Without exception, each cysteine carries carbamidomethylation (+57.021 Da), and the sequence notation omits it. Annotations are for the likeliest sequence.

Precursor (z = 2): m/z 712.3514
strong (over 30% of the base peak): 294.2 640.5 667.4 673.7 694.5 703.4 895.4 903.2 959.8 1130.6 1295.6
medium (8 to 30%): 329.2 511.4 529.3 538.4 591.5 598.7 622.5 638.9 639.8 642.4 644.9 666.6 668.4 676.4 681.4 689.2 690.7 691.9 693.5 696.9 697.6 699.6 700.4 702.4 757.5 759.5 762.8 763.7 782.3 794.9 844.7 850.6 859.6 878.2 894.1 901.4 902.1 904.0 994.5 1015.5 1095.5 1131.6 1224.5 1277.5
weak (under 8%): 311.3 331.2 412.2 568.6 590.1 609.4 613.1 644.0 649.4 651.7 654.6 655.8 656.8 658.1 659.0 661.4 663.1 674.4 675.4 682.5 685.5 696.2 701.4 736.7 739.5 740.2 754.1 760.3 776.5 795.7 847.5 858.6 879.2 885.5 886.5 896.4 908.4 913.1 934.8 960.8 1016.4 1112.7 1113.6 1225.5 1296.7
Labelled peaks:
- 1130.6: b10
- 703.4: p-H2O^2
- 667.4: y5
- 895.4: y7
- 1295.6: y11
- 294.2: y2
- 757.5: b7
- 1224.5: y10
- 1095.5: y9
- 782.3: y6
- 994.5: y8
- 1277.5: b11
- 1131.6: b10 M+1
- 642.4: b6
- 668.4: y5 M+1
- 1015.5: b9
- 529.3: b5
- 329.2: b3
- 538.4: y4
- 511.4: b5-H2O
- 886.5: b8
- 1112.7: b10-H2O
- 1296.7: y11 M+1
- 896.4: y7 M+1
- 1016.4: b9 M+1
- 311.3: b3-H2O
- 739.5: b7-H2O
- 1225.5: y10 M+1
- 412.2: b4-H2O
Ranked matches:
#1 KAETVIDEEDFK - 99%
Modified residues: none
Elemental formula: C62H98N14O24
Monoisotopic mass: 1422.6878 Da
Matched intensity: 44%
Bonds covered: 11 of 11
From protein: rRNA biogenesis protein RRP36 (RRP36, Q12481)
Taxon: Saccharomyces cerevisiae
Residues whose order the peaks leave open: none

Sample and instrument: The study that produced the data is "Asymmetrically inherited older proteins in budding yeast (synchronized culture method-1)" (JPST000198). The biological source of the sample is Saccharomyces cerevisiae. Proteins were subjected to digestion with trypsin. Data were collected on LTQ Orbitrap. Fragment tolerance: 0.5 m/z.